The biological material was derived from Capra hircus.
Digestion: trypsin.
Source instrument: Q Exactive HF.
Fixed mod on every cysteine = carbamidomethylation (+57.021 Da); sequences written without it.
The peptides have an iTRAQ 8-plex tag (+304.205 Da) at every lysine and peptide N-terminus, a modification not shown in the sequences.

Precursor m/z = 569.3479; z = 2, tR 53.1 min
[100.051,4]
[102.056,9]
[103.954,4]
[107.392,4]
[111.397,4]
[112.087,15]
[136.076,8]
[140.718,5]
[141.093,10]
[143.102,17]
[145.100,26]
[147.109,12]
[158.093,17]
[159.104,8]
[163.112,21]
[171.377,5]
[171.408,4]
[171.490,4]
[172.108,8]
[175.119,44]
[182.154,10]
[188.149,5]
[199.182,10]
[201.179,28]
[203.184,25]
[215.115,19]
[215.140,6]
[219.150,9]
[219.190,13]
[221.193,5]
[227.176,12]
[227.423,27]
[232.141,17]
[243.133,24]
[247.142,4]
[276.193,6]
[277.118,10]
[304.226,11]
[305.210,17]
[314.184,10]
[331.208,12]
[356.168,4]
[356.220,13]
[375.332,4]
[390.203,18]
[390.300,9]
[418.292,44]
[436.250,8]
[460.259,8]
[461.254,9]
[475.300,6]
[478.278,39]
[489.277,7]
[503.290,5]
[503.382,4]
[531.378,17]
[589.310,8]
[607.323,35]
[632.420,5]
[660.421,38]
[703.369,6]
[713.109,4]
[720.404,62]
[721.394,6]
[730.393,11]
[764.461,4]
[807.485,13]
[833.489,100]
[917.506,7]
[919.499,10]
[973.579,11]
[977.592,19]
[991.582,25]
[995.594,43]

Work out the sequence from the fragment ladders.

Precursor (2+) at m/z 569.3479: neutral mass 1136.681 Da.

Take water plus a proton (19.018) as the start and read the y series from the C-terminus:
y1 175.119: +156.101 = R
y2 232.141: +57.022 = G
y3 331.208: +99.067 = V
y4 478.278: +147.070 = F
y5 607.323: +129.045 = E
y6 720.404: +113.081 = L/I
Mass difference, last y ion to MH+: 417.28 = L/I with the terminal +304.21

b series, N-terminal residue first, counted from a proton (1.007):
b1 418.292: +417.285 = L/I with the terminal +304.21
b2 531.378: +113.086 = L/I
b3 660.421: +129.043 = E
b4 807.485: +147.064 = F
Delta (MH+ - H2O - last b): 312.19 = a gap consistent with R + R

The peptide that matches is ILEFVGR, with a calculated mass of 1136.686 Da. Caveat: nothing in these steps tells L from I.

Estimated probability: 0.99
Annotation: {"102.06": "E immonium", "112.09": "R-NH3 immonium", "158.09": "y1-NH3", "175.12": "y1", "215.12": "y2-NH3", "232.14": "y2", "314.18": "y3-NH3", "331.21": "y3", "390.20": "internal-LEF", "390.30": "a1", "418.29": "b1", "461.25": "y4-NH3", "478.28": "y4", "503.38": "a2", "531.38": "b2", "589.31": "y5-H2O", "607.32": "y5", "632.42": "a3", "660.42": "b3", "703.37": "y6-NH3", "720.40": "y6", "807.49": "b4"}